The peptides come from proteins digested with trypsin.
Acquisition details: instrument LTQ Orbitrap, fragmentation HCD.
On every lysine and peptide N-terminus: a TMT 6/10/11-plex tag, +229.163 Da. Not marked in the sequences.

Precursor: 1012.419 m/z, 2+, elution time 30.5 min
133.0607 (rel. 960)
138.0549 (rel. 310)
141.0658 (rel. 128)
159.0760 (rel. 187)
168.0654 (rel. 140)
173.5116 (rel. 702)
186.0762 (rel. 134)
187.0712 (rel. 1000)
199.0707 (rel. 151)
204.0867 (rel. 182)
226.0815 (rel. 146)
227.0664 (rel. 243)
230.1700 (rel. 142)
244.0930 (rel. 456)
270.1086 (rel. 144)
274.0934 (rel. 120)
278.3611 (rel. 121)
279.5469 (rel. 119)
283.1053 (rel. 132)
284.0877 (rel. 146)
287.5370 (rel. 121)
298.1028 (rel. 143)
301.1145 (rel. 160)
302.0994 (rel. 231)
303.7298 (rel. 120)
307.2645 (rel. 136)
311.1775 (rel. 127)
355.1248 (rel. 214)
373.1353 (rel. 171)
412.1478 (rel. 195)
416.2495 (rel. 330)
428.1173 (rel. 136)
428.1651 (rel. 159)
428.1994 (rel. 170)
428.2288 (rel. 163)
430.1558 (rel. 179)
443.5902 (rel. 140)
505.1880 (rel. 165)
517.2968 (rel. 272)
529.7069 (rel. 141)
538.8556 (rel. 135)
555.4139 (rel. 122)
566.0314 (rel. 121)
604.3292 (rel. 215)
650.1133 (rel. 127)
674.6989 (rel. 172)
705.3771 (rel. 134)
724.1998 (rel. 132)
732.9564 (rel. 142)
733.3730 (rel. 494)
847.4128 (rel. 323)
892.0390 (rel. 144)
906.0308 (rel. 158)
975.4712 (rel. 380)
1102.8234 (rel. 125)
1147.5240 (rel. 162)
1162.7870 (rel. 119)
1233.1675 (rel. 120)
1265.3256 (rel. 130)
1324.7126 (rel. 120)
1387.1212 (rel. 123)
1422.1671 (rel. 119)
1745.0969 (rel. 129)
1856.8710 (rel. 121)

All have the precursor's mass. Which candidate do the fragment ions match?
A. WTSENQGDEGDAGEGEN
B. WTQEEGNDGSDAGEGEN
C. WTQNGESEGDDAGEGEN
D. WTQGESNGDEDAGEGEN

A, sequence WTSENQGDEGDAGEGEN. Count of matched b and y ions: 9 for A, 4 for B, 4 for C and 4 for D.

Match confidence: confident
Ion assignments:
y1	133.0607
b4	733.3730
y2-18	244.0930
b6	975.4712
b1	416.2495
b5	847.4128
b2	517.2968
y3-17	302.0994
b3	604.3292
y4-18	430.1558
internal EGDA	373.1353
y5	505.1880
b8	1147.5240
y3-18	301.1145
intact tag	230.1700
a4	705.3771